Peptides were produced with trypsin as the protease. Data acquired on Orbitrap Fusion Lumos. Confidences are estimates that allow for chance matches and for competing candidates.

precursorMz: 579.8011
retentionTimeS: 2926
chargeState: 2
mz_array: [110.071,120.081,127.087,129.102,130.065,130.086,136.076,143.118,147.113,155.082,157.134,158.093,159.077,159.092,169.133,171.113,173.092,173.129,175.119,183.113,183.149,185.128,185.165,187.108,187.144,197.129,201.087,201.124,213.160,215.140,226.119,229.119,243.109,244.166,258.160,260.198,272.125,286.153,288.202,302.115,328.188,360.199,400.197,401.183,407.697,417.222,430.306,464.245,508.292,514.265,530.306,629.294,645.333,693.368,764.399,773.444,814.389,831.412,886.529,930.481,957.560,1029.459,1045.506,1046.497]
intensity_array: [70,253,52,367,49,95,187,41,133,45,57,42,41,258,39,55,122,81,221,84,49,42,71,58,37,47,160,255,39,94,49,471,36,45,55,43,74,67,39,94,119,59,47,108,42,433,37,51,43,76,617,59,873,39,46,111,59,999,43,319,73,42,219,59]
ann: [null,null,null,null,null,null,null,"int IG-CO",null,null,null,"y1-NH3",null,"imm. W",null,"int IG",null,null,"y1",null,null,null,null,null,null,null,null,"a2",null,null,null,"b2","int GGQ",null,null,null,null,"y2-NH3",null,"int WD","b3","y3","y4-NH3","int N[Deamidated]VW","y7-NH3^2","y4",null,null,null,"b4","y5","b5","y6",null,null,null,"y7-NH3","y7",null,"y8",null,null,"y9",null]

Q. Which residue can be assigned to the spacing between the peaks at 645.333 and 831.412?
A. Taking the difference yields 186.079, in agreement with tryptophan (W), residue mass 186.079.

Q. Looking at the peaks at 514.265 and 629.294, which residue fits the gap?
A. Gap 115.029: aspartate (D), residue mass 115.027.

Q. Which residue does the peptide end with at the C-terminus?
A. Arginine (R).

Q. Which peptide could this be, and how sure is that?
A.
* LN[Deamidated]VWDIGGQR (0.99)

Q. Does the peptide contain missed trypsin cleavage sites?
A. No missed sites.

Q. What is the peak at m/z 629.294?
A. m/z: 629.294 | Ion: b5 | Description: the first 5 residues (LNVWD), charge 1+